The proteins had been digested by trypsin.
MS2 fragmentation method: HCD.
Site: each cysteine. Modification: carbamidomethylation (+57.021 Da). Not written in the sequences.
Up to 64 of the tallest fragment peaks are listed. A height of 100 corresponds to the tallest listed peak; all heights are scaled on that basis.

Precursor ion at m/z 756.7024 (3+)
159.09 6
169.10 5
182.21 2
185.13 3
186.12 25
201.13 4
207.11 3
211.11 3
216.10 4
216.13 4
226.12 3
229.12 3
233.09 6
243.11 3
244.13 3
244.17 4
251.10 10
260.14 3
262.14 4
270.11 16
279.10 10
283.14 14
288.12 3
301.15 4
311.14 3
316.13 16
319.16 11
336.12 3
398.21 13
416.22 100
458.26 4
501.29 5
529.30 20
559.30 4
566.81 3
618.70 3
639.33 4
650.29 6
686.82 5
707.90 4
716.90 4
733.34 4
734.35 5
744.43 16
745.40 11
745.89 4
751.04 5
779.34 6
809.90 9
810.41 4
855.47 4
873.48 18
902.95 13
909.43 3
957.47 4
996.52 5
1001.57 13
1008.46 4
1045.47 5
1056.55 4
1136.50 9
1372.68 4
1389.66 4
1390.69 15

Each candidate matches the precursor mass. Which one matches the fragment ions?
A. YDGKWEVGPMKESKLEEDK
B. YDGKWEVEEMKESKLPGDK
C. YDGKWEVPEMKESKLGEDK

Candidate B, YDGKWEVEEMKESKLPGDK. Matched b and y fragment ions: 8 for A, 17 for B and 8 for C.

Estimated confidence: firm
Peaks accounted for: 159.09 imm(W), 186.12 int(GK), 201.13 int(EV-CO), 211.11 int(EV-H2O), 216.13 int(SK), 229.12 int(EV), 244.13 y2-H2O, 251.10 a2, 260.14 int(MK), 262.14 y2, 270.11 int(PGD), 279.10 b2, 301.15 y3-H2O, 316.13 int(WE), 319.16 y3, 336.12 b3, 398.21 y4-H2O, 416.22 y4, 458.26 int(ESKL), 501.29 y9^2, 529.30 y5, 566.81 y10^2, 650.29 b5, 744.43 y7, 779.34 b6, 809.90 y14^2, 855.47 y8-H2O, 873.48 y8, 902.95 y15^2, 1001.57 y9, 1136.50 b9, 1372.68 y12-H2O, 1390.69 y12